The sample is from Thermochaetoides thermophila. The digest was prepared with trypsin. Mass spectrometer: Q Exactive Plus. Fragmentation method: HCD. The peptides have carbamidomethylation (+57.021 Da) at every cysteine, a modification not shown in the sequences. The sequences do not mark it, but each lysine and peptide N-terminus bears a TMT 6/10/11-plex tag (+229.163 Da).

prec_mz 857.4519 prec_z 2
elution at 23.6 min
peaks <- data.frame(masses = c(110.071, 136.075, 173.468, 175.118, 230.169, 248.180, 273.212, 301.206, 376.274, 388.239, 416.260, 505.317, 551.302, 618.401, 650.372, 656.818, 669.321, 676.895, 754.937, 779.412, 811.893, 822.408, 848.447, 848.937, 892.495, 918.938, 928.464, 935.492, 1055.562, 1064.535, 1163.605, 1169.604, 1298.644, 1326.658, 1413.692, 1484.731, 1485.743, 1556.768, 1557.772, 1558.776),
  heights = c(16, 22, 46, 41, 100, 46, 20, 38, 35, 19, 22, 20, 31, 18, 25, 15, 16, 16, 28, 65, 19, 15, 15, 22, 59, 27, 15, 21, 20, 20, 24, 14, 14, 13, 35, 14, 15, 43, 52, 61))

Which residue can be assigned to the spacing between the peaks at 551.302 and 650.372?
Gap: 99.070 | Match: valine (V) | Residue mass: 99.068

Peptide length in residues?
12 amino acid residues.

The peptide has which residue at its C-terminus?
R = arginine.

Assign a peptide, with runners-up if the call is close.
- ASYVEIYNEQLR: 0.99

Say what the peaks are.
immonium Y 136.075
y1 175.118
cleaved tag 230.169
a1 273.212
b1 301.206
b2 388.239
y3 416.260
b3 551.302
b4 650.372
b5 779.412
y6 822.408
parent-H2O++ 848.447
parent-NH3++ 848.937
b6 892.495
y7 935.492
b7 1055.562
y8 1064.535
y9 1163.605
b8 1169.604
b9 1298.644
y10 1326.658
y11 1413.692

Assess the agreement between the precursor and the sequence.
Referenced to the computed m/z of 857.4541, the error is -2.6 ppm.

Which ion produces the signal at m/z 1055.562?
At m/z 1055.562: b7, corresponding to the first 7 residues (ASYVEIY), charge 1+.

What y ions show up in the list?
y1, y3, y6, y7, y8, y9, y10 and y11.